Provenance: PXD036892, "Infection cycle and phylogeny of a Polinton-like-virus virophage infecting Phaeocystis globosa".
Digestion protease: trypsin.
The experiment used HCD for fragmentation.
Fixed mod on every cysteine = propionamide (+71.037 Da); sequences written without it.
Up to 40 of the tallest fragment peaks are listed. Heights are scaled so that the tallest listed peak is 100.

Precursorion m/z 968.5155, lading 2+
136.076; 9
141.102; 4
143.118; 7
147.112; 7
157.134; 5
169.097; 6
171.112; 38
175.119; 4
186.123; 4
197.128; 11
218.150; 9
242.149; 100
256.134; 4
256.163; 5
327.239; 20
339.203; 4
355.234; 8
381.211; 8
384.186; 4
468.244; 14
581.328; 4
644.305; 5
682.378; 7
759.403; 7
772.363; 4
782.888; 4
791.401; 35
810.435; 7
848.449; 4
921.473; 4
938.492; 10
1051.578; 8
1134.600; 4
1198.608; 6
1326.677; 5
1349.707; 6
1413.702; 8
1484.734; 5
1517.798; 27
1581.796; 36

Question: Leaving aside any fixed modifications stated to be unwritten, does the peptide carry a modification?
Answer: Yes, this peptide has oxidation on M9.

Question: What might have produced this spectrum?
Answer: VAALPASQM(ox)IQQTLSYAK
Confidence: 0.99

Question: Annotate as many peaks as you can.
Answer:
147.11 y1
218.15 y2
381.21 y3
468.24 y4
581.33 y5
682.38 y6
810.44 y7
938.49 y8
1051.58 y9
1198.61 y10
1326.68 y11
1413.70 y12
1484.73 y13
1581.80 y14
791.40 y14++
171.11 b2
242.15 b3
355.23 b4
921.47 y8-NH3
1349.71 y12-CH4SO
1517.80 y14-CH4SO
759.40 y14-CH4SO++
782.89 y14-NH3++
143.12 a2
327.24 a4
141.10 int(PA-CO)
169.10 int(PA)
256.16 int(AAL)
384.19 int(PASQ)
644.31 int(PASQM(ox)I)
136.08 Y immonium

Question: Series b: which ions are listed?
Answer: b2, b3 and b4.